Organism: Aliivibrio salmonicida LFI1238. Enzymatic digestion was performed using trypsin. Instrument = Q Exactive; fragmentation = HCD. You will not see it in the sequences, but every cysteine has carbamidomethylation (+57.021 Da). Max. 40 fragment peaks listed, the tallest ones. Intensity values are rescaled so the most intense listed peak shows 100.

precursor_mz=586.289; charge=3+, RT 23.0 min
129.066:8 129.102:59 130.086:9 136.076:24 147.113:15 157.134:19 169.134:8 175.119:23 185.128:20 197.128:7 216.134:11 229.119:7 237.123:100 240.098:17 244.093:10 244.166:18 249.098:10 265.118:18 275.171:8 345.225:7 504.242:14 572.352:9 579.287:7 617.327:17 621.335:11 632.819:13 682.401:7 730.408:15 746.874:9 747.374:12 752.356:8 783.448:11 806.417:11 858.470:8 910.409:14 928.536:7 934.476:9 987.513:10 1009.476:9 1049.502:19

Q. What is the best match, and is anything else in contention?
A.
1. TYLDSKDQGQFEVAR, 99%

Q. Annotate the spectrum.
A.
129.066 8 ?
129.102 59 ?
130.086 9 ?
136.076 24 Imm-Y
147.113 15 ?
157.134 19 ?
169.134 8 ?
175.119 23 y1
185.128 20 ?
197.128 7 ?
216.134 11 ?
229.119 7 ?
237.123 100 a2
240.098 17 ?
244.093 10 ?
244.166 18 ?
249.098 10 ?
265.118 18 b2
275.171 8 ?
345.225 7 y3
504.242 14 ?
572.352 9 ?
579.287 7 ?
617.327 17 ?
621.335 11 y5
632.819 13 y11^2
682.401 7 ?
730.408 15 ?
746.874 9 y13^2
747.374 12 y13^2 isotope
752.356 8 ?
783.448 11 ?
806.417 11 y7
858.470 8 ?
910.409 14 ?
928.536 7 ?
934.476 9 y8
987.513 10 ?
1009.476 9 ?
1049.502 19 y9
Probably co-isolated: LAEQLLNDGAK, 2+, precursor 586.32. Ions: y1 (147.113), b2 (185.128), y3 (275.171), y5 (504.242), y6 (617.327), y7 (730.408), y8 (858.470), y9 (987.513)